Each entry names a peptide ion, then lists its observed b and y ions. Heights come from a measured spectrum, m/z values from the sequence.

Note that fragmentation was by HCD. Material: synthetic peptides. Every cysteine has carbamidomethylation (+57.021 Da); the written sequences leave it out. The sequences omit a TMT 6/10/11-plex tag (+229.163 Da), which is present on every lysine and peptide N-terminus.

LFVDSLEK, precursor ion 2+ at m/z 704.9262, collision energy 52
343.254/100 "b1"
376.276/27 "y1"
490.323/31 "b2"
505.318/9 "y2"
589.391/6 "b3"
618.402/3 "y3"
704.418/25 "b4"
705.434/12 "y4"
791.450/4 "b5"
820.461/2 "y5"

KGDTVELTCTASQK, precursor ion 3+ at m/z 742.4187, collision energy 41
294.218/1 "b1 2+"
376.276/38 "y1"
380.242/57 "b3 2+"
430.766/25 "b4 2+"
480.300/25 "b5 2+"
504.334/15 "y2"
544.821/100 "b6 2+"
591.366/35 "y3"
601.363/29 "b7 2+"
651.887/14 "b8 2+"
662.403/25 "y4"
731.902/2 "b9 2+"
759.477/13 "b3"
763.451/21 "y5"
782.426/2 "b10 2+"
860.524/7 "b4"
923.482/17 "y6"
925.490/2 "b13 2+"
959.593/6 "b5"
1024.529/14 "y7"
1088.635/17 "b6"
1137.614/4 "y8"
1201.719/5 "b7"

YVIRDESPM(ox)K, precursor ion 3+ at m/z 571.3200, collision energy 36
310.686/51 "y3 2+"
354.202/12 "y4 2+"
376.276/55 "y1"
381.247/35 "b4 2+"
393.234/29 "b1"
438.761/100 "b5 2+"
492.302/49 "b2"
503.282/90 "b6 2+"
523.311/16 "y2"
546.798/57 "b7 2+"
605.386/39 "b3"
620.364/47 "y3"
660.363/12 "y9 2+"
668.842/8 "b9 2+"
707.396/12 "y4"
836.439/8 "y5"

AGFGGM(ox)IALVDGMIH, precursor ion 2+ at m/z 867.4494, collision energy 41
156.077/100 "y1"
269.161/17 "y2"
301.207/8 "b1"
358.229/7 "b2"
400.201/1 "y3"
457.223/5 "y4"
505.297/8 "b3"
562.319/5 "b4"
572.250/2 "y5"
619.340/20 "b5"
766.376/24 "b6"
879.460/6 "b7"
950.497/10 "b8"
1063.581/4 "b9"

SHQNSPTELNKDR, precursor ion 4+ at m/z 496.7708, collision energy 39
175.119/100 "y1"
227.634/15 "b2 2+"
290.146/3 "y2"
291.664/36 "b3 2+"
317.202/46 "b1"
348.685/17 "b4 2+"
381.227/2 "y4 2+"
392.201/9 "b5 2+"
437.769/22 "y5 2+"
454.261/85 "b2"
502.290/17 "y6 2+"
552.814/36 "y7 2+"
582.320/18 "b3"
601.341/62 "y8 2+"
644.857/18 "y9 2+"
696.363/6 "b4"
701.878/7 "y10 2+"
761.447/5 "y4"
874.531/5 "y5"
880.447/3 "b6"
1003.573/4 "y6"
1104.621/7 "y7"
1201.674/5 "y8"

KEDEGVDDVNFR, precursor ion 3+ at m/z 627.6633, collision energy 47
175.119/90 "y1"
294.218/8 "b1 2+"
322.187/26 "y2"
358.739/11 "b2 2+"
416.252/100 "b3 2+"
436.230/15 "y3"
480.774/23 "b4 2+"
509.284/47 "b5 2+"
535.299/96 "y4"
558.819/9 "b6 2+"
587.428/4 "b1"
616.332/34 "b7 2+"
650.326/44 "y5"
673.846/44 "b8 2+"
765.353/8 "y6"
831.498/6 "b3"
864.421/3 "y7"
921.442/8 "y8"
960.540/4 "b4"
1017.562/3 "b5"
1050.485/11 "y9"
1165.512/3 "y10"

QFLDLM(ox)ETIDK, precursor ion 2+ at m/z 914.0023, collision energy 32
358.229/50 "b1"
376.276/100 "y1"
491.303/22 "y2"
505.297/34 "b2"
604.387/12 "y3"
618.381/28 "b3"
705.434/26 "y4"
733.408/91 "b4"
834.477/17 "y5"
846.492/29 "b5"
981.512/5 "y6"
993.528/4 "b6"
1094.596/13 "y7"
1122.570/5 "b7"
1209.623/7 "y8"
1223.618/3 "b8"
1322.708/4 "y9"
1336.702/2 "b9"
1451.729/12 "b10"
1469.776/7 "y10"

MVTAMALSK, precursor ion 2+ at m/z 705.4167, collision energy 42
361.211/100 "b1"
376.276/32 "y1"
460.279/36 "b2"
463.308/36 "y2"
561.327/28 "b3"
576.392/15 "y3"
632.364/30 "b4"
647.429/14 "y4"
763.404/20 "b5"
778.469/8 "y5"
834.442/15 "b6"
849.507/6 "y6"
947.526/4 "b7"
950.554/6 "y7"
1034.558/1 "b8"
1049.623/3 "y8"

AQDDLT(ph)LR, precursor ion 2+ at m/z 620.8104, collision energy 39
175.119/76 "y1"
288.203/37 "y2"
301.207/20 "b1"
429.266/26 "b2"
544.293/41 "b3"
659.320/100 "b4"
772.404/15 "b5"